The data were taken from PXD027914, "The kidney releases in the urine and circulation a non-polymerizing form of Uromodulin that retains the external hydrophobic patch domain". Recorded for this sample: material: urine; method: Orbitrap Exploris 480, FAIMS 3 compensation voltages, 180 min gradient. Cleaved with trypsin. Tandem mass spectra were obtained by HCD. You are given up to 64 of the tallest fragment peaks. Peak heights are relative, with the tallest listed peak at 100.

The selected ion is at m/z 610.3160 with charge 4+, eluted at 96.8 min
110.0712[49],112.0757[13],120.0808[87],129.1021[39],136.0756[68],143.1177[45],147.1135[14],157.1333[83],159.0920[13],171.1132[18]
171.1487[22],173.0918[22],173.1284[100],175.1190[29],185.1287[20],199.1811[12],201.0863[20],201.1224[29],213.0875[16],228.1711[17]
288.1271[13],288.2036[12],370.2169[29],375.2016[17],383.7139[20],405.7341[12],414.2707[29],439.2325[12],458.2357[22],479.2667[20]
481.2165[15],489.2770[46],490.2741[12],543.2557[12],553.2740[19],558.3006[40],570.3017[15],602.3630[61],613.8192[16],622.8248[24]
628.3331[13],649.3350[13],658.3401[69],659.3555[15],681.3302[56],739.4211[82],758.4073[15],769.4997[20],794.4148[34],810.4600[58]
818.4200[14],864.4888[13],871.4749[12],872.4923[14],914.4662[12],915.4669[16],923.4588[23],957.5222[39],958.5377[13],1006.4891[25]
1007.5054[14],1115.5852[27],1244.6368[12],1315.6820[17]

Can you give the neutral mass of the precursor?
Computed: 2437.235 Da. Method: (m/z − 1.00728) × 4.

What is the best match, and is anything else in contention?
SLTHNQLETVAEGTFAHLSNLR (confidence 99%)

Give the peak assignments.
- 110.0712: imm. H
- 120.0808: imm. F
- 143.1177: VA-CO internal
- 171.1132: VA internal
- 173.0918: AE-CO internal
- 173.1284: a2
- 175.1190: y1
- 201.0863: AE internal
- 201.1224: b2
- 288.2036: y2
- 370.2169: y6²⁺
- 405.7341: y7²⁺
- 439.2325: b4
- 479.2667: y8²⁺
- 481.2165: THNQ internal
- 489.2770: y4
- 553.2740: b5
- 558.3006: y10²⁺
- 602.3630: y5
- 613.8192: y11-H2O²⁺
- 622.8248: y11²⁺
- 649.3350: y12-H2O²⁺
- 658.3401: y12²⁺
- 681.3302: b6
- 739.4211: y6
- 758.4073: y14²⁺
- 794.4148: b7
- 810.4600: y7
- 923.4588: b8
- 957.5222: y8
- 1006.4891: b9-H2O
- 1115.5852: y10
- 1244.6368: y11
- 1315.6820: y12

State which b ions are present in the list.
b2, b4, b5, b6, b7 and b8.

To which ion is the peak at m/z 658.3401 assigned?
The annotation at m/z 658.3401 is y12²⁺, which stands for the last 12 residues (AEGTFAHLSNLR), charge 2+.

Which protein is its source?
Carboxypeptidase N subunit 2 (CPN2, P22792), residues 295 to 316.

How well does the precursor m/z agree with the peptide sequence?
The m/z should be 610.3160 in theory, so the error is 0.0 ppm.